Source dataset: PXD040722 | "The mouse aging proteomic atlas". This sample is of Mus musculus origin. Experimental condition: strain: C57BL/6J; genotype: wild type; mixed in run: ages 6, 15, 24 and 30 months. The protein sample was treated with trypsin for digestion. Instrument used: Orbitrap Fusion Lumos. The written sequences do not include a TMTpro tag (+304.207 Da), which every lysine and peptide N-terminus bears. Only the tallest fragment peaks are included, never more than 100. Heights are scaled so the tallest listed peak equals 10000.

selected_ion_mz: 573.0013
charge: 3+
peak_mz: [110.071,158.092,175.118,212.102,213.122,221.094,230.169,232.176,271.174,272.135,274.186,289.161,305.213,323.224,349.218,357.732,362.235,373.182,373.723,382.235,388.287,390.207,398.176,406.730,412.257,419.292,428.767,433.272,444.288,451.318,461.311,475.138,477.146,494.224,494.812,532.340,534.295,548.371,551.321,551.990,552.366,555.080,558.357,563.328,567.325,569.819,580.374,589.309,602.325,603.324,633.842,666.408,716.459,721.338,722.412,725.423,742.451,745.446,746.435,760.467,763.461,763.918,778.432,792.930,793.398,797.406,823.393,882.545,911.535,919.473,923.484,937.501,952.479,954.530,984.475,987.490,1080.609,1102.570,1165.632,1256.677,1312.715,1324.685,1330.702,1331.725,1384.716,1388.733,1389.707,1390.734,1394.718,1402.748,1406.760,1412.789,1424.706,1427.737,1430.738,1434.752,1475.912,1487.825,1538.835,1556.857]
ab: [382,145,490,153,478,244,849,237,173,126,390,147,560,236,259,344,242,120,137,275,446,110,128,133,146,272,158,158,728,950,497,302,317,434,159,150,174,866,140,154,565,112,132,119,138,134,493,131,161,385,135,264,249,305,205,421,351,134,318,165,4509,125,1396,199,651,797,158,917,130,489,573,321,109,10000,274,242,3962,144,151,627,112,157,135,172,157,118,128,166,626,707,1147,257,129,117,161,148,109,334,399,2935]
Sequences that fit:
1. RPPSPDPNTK (confidence 0.99)
Chemical formula: C63[13C]14H127N17[15N]4O22 | Theoretical neutral mass: 1715.9816 Da | Error: +0.3 ppm | Explained intensity: 41% | Bond coverage: 6 of 9 | Source protein: Spectrin beta chain, non-erythrocytic 1 (Sptbn1, Q62261) | Location: 2099-2108 | Protein's organism: Mus musculus
Fragment annotation:
y1: 451.32
y2: 552.37
y3: 666.41
y4: 763.46
y4^2: 382.24
y9: 1256.68
b1: 461.31
b4: 742.45
b6: 954.53
b8: 1165.63
b9^2: 633.84
y4-18: 745.45
y4-17: 746.44
y4-17^2: 373.72
b2-17^2: 271.17
b4-17: 725.42
b6-17: 937.50
precursor-17^3: 567.33
PPSPD internal: 494.22
whole tag: 305.21